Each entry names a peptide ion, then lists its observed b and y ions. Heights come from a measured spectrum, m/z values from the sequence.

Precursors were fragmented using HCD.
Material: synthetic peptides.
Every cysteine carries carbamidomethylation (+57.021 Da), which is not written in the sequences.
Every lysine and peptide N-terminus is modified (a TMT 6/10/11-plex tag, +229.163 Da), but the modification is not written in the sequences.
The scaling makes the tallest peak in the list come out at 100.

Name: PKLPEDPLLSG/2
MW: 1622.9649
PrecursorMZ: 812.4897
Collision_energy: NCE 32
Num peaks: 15
163.0713 1 y2
276.1554 1 y3
486.2922 3 y5
512.3338 6 b5^2+
569.8472 100 b6^2+
618.3737 18 b7^2+
674.9156 57 b8^2+
684.4809 3 b2
731.4577 28 b9^2+
774.9737 7 b10^2+
797.5649 7 b3
827.4146 2 y8
1023.6603 3 b5
1138.6873 13 b6
1348.8241 3 b8

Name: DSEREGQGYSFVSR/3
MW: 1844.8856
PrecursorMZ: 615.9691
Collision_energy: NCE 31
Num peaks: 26
175.1190 52 y1
262.1510 10 y2
345.1971 31 b1
359.1901 19 b4^2+
361.2194 7 y3
423.7114 14 b5^2+
432.2292 5 b2
452.2221 10 b6^2+
508.2878 14 y4
516.2514 12 b7^2+
544.7621 10 b8^2+
561.2718 24 b3
595.3198 40 y5
626.2938 17 b9^2+
643.3178 38 y11^2+
669.8098 48 b10^2+
707.8391 2 y12^2+
743.3440 100 b11^2+
751.3552 76 y13^2+
758.3832 14 y6
792.8782 74 b12^2+
815.4046 50 y7
836.3942 79 b13^2+
943.4632 2 y8
1000.4847 14 y9
1129.5272 14 y10

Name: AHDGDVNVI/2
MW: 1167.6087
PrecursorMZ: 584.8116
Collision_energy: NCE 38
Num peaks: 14
132.1019 1 y1
231.1703 3 y2
301.2073 3 b1
305.6609 8 b4^2+
363.1744 100 b5^2+
412.7086 24 b6^2+
438.2662 7 b2
469.7301 44 b7^2+
519.2643 4 b8^2+
553.2932 8 b3
610.3146 2 b4
725.3416 27 b5
824.4100 7 b6
938.4529 10 b7

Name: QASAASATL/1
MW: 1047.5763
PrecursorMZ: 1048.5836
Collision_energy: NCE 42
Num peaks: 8
233.1496 3 y2
358.2288 100 b1
429.2659 51 b2
516.2979 67 b3
587.3350 41 b4
658.3721 23 b5
745.4042 11 b6
816.4413 2 b7

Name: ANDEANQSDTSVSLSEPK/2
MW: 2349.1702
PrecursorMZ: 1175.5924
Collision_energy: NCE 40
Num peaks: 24
301.2073 12 b1
376.2757 15 y1
415.2502 9 b2
473.3285 100 y2
530.2772 51 b3
602.3711 5 y3
659.3198 27 b4
689.4031 13 y4
730.3569 16 b5
802.4872 5 y5
844.3998 18 b6
889.5192 11 y6
972.4584 11 b7
988.5876 3 y7
1059.4905 5 b8
1075.6196 2 y8
1174.5173 16 b9
1176.6674 4 y9
1275.5651 4 b10
1291.6943 2 y10
1362.5970 5 b11
1378.7263 2 y11
1461.6655 3 b12
1548.6975 2 b13

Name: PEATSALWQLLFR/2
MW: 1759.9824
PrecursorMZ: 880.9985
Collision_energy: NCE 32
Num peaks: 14
175.1190 50 y1
456.2656 75 b2
527.3027 50 b3
628.3503 25 b4
786.4195 50 b6
862.4934 25 y6
899.5035 100 b7
1085.5829 50 b8
1133.6466 25 y9
1213.6415 25 b9
1234.6942 50 y10
1305.7313 75 y11
1326.7255 25 b10
1586.8781 25 b12

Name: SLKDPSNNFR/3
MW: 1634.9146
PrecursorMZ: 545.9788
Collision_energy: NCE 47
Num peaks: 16
175.1190 37 y1
317.2022 27 b1
322.1874 9 y2
394.2757 11 b3^2+
430.2863 13 b2
436.2303 5 y3
451.7892 63 b4^2+
500.3156 2 b5^2+
543.8316 6 b6^2+
550.2732 5 y4
600.8531 6 b7^2+
637.3052 5 y5
657.8745 2 b8^2+
734.3580 100 y6
849.3849 1 y7
902.5712 2 b4

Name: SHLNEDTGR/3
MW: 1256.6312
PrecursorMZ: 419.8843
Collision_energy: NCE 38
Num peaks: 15
175.1190 17 y1
227.6342 20 b2^2+
232.1404 8 y2
284.1762 4 b3^2+
317.2022 42 b1
333.1881 60 y3
341.1977 11 b4^2+
405.7190 2 b5^2+
448.2150 17 y4
454.2611 100 b2
567.3452 5 b3
577.2576 16 y5
681.3881 2 b4
691.3005 29 y6
804.3846 3 y7

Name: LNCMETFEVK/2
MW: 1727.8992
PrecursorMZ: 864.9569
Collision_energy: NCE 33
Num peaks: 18
343.2543 60 b1
376.2757 100 y1
457.2972 31 b2
475.3441 63 y2
604.3867 28 y3
617.3278 26 b3
748.3683 19 b4
751.4551 24 y4
852.5028 37 y5
877.4109 42 b5
978.4586 21 b6
981.5454 17 y6
1112.5859 11 y7
1125.5270 14 b7
1254.5696 31 b8
1272.6166 10 y8
1353.6381 14 b9
1386.6595 18 y9